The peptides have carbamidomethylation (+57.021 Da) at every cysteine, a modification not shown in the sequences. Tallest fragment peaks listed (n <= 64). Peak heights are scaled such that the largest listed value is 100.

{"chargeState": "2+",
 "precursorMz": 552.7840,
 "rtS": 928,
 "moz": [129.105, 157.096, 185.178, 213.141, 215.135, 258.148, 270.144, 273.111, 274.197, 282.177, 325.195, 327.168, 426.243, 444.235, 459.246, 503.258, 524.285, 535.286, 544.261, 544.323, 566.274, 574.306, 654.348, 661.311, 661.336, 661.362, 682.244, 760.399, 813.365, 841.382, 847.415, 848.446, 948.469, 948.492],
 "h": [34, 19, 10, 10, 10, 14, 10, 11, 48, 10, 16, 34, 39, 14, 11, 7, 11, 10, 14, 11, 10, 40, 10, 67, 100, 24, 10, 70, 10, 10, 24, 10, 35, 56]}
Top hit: GVTSVSANDVR
Confidence in the match: 0.99
Other possibilities: nothing close
Mods: none
Precursor error: -3.3 ppm
Matched intensity: 45%
Bond coverage: 6 of 10
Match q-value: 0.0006
Observed mass: 1103.553 Da
Residues the ladder does not order: S6-A7, N8-R11
Peak identities:
503.26: y4
661.34: y6
760.40: y7
847.42: y8
948.47: y9
524.29: y10++
157.10: b2
258.15: b3
327.17: b4-H2O
426.24: b5-H2O
813.37: b9-H2O

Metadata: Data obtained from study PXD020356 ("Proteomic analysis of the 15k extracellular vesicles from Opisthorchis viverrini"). Sample organism: Opisthorchis viverrini. The sample: material: extracellular vesicles pelleting at 15,000 g (microvesicles); extract: EV cargo (luminal) proteins. The sample was digested using trypsin. Note that the instrument was TripleTOF 6600.